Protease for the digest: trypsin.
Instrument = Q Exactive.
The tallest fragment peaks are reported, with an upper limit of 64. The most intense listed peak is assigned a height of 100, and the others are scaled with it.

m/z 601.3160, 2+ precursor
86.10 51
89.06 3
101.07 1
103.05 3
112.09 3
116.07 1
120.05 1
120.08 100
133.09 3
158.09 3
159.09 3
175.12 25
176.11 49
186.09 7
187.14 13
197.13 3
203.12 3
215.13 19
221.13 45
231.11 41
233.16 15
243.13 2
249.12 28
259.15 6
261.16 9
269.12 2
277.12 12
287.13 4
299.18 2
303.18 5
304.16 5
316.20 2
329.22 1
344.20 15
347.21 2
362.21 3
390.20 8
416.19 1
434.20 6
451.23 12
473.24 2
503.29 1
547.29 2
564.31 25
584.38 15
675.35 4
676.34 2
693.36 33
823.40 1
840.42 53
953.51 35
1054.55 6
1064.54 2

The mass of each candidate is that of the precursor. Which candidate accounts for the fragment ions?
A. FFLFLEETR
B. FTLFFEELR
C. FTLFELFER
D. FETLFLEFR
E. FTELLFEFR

The answer is C. b and y ion matches: 2 for A, 7 for B, 10 for C, 5 for D and 5 for E.

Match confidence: very strong
Matched peaks:
immonium L/I 86.10
immonium R-NH3 112.09
immonium F 120.08
y1-NH3 158.09
y1 175.12
a2 221.13
b2-H2O 231.11
LF-CO internal 233.16
EL internal 243.13
b2 249.12
LF internal 261.16
FE internal 277.12
y2-NH3 287.13
y2 304.16
b3-H2O 344.20
b3 362.21
LFE internal 390.20
y3-NH3 434.20
y3 451.23
LFEL internal 503.29
y4-NH3 547.29
y4 564.31
y5-H2O 675.35
y5 693.36
y6-NH3 823.40
y6 840.42
y7 953.51
y8 1054.55